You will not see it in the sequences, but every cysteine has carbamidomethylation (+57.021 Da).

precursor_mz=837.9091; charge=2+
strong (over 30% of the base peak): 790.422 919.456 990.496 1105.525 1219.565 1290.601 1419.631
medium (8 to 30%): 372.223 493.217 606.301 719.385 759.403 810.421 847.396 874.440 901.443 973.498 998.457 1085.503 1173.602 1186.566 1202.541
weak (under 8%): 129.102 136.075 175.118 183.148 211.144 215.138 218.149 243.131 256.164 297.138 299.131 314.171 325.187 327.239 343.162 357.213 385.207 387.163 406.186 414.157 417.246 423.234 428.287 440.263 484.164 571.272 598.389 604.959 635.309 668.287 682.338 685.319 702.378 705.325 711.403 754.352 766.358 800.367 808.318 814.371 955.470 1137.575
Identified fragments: 175.118 y1 +R, 406.186 y3 +AC, 493.217 y4 +S, 606.301 y5 +L, 719.385 y6 +I, 790.422 y7 +A, 919.456 y8 +E, 990.496 y9 +A, 1105.525 y10 +D, 1219.565 y11 +N, 1290.601 y12 +A, 1419.631 y13 +E, 256.164 b3 +AAL, 385.207 b4 +E, 685.319 b7 +AND, 901.443 y8-18, 1202.541 y11-17, 668.287 b7-17, 357.213 a4, 215.138 int. LE-28, 243.131 int. LE, 314.171 int. ALE
Best match: AALEANDAEAILSACR
Confidence: secure
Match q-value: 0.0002 | From protein: Pentacotripeptide-repeat region of PRORP domain-containing protein (PPAR00522_LOCUS437, A0A7S0UNA9) | Location: 93-108 | Precursor neutral mass: 1673.804 Da | Order taken from the database: A1-L3, A14-C15

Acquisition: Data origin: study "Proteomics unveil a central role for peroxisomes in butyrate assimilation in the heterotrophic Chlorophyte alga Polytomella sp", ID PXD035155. Taxonomy: Polytomella sp. SAG 198.80. Experimental condition: strain: SAG 198.80; material: cells; medium: HBP medium with butyrate (1 gC/L); time: exponential growth phase. The sample was digested using trypsin. Instrument = Q Exactive HF.